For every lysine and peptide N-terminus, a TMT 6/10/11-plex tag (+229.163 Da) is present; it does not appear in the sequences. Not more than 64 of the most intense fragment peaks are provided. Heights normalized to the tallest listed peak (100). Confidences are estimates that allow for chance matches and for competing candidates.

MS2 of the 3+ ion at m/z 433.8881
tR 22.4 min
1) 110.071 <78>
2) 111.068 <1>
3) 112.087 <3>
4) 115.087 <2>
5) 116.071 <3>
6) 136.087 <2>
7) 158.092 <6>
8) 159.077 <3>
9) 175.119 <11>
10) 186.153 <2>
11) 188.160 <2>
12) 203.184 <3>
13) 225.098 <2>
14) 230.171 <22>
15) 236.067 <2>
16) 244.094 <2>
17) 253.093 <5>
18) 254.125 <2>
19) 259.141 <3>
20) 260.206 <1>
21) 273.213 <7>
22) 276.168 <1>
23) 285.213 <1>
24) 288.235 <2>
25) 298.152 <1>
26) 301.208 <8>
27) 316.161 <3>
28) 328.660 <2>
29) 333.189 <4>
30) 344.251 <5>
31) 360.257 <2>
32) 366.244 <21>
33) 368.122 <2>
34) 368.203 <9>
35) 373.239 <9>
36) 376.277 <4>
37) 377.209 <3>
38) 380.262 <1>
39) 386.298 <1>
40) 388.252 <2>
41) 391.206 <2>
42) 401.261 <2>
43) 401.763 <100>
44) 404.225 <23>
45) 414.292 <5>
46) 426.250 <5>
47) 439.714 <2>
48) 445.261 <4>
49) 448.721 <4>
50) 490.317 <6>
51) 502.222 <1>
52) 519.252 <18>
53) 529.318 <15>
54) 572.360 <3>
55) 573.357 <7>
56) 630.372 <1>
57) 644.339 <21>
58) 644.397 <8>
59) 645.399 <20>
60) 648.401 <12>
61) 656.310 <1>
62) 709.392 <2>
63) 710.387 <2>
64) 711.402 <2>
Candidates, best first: {"ALDDHDAGTR": "near certain, 99%"}
Molecular formula: C50[13C]4H87N16[15N]O20; Share of listed intensity explained: 50%; Cleavages seen: 9 of 9; Source protein: Mitochondrial dynamics protein MID49 (MIEF2, Q96C03); Protein positions: 344-353; Species: Homo sapiens; Residues whose order the peaks leave open: none
Peak annotations:
imm(H): 110.071
imm(R-17): 112.087
y1-17: 158.092
internal GT: 159.077
y1: 175.119
internal DH-28: 225.098
intact tag: 230.171
internal DAG: 244.094
internal DH: 253.093
y2-17: 259.141
a1: 273.213
y2: 276.168
b1: 301.208
y3-17: 316.161
y6^2: 328.660
y3: 333.189
internal DDH: 368.122
a2: 386.298
b5^2: 391.206
y4: 404.225
b2: 414.292
b6-18^2: 439.714
b6^2: 448.721
y5-17: 502.222
y5: 519.252
b3: 529.318
b4: 644.339
y6: 656.310

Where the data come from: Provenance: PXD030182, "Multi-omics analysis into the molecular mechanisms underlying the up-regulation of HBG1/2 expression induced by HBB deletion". Sample species: Homo sapiens. The study asks how homozygous knockout of HBB in the human erythroid progenitor cell line HUDEP2 leads to up-regulation of HBG1/2 (fetal globin). Wild-type and HBB-knockout cells (three biological replicates each) were compared by ATAC-seq, RNA-seq, TMT-labelled proteomics and TiO2-enriched phosphoproteomics. The peptides result from digestion with trypsin. Acquired on LTQ Orbitrap with HCD.